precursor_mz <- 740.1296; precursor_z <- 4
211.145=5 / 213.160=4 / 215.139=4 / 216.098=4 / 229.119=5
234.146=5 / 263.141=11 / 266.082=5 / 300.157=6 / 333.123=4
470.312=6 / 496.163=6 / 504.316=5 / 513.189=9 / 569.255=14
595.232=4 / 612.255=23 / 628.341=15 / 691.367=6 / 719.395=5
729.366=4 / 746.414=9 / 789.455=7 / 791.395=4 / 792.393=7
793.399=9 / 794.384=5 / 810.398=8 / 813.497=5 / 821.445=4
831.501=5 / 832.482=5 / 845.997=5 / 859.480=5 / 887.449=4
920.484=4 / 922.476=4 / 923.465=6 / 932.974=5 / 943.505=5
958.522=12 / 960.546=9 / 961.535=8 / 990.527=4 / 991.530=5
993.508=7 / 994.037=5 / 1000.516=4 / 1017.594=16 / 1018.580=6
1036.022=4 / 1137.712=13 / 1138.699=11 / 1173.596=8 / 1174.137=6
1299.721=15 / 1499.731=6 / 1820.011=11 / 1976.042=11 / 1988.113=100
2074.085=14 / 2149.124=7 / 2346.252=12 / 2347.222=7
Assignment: [+43.0058]-HC[+57.0215]TAVPTC[+57.0215]PAELLRPIHEIATEAISK
Posterior probability: 0.40
Peak assignments:
- 1988.113: y18
- 612.255: b5
- 2346.252: y21
- 1820.011: y16
- 513.189: b4
- 961.535: y9
- 789.455: y14++
- 943.505: y9-H2O
- 832.482: y8
- 719.395: y7
- 234.146: y2
- 845.997: y15++
- 333.123: internal C[+57.0215]TA

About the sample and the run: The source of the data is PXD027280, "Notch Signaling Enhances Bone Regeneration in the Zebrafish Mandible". This one is from Danio rerio. Sample conditions: material: regenerating mandible tissue. The protease used was trypsin. Spectra were acquired on Q Exactive HF. These are deconvoluted peaks, so an ion of higher charge, the precursor included, can appear at its 1+ m/z.